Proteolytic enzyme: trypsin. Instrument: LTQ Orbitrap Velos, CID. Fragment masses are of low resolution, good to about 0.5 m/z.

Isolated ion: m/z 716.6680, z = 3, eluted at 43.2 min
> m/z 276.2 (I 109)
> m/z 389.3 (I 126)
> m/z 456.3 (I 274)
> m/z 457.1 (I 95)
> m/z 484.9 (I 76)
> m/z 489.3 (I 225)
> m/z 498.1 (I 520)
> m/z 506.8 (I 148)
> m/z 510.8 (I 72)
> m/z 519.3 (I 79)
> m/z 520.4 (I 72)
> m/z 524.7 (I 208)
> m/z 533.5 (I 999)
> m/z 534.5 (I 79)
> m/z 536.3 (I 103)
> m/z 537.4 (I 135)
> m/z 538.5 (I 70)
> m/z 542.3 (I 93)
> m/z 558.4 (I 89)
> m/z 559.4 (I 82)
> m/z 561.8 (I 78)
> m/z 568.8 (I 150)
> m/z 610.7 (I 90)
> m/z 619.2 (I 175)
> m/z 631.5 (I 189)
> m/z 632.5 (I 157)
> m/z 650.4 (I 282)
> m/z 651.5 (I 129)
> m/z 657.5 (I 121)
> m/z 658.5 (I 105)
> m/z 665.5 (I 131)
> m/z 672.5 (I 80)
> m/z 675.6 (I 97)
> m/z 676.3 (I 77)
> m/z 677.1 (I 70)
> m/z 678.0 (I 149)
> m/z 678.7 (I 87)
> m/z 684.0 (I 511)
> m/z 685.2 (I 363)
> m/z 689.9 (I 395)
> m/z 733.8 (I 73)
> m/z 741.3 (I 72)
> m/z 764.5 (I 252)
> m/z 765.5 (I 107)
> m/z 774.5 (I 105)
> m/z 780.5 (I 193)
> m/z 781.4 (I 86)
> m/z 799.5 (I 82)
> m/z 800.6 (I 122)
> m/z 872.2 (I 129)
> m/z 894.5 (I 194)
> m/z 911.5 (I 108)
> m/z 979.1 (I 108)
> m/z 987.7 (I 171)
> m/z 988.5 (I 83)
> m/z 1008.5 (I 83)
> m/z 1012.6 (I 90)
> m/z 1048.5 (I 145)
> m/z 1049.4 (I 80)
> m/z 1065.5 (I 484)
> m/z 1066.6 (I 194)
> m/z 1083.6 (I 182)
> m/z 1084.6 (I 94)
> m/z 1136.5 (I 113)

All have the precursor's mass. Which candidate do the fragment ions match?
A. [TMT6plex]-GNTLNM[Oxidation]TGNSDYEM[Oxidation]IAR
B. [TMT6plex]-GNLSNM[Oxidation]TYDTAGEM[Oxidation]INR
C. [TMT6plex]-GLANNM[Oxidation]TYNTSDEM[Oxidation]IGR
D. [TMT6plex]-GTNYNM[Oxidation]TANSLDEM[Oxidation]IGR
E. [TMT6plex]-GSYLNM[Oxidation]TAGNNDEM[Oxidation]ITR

E, i.e. [TMT6plex]-GSYLNM[Oxidation]TAGNNDEM[Oxidation]ITR.

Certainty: very strong
Peak assignments: 276.2 = y2, 389.3 = y3, 533.5 = y9++, 536.3 = y4, 537.4 = b3, 542.3 = b8++, 561.8 = b9-H2O++, 568.8 = y10++, 650.4 = b4, 651.5 = b4 M+1, 665.5 = y5, 684.0 = y12-H2O++, 764.5 = b5, 765.5 = b5 M+1, 780.5 = y6, 781.4 = y6 M+1, 894.5 = y7, 911.5 = b6, 987.7 = b16++, 1008.5 = y8, 1012.6 = b7, 1048.5 = y9-NH3, 1049.4 = y9-NH3 M+1, 1065.5 = y9, 1066.6 = y9 M+1, 1083.6 = b8, 1084.6 = b8 M+1, 1136.5 = y10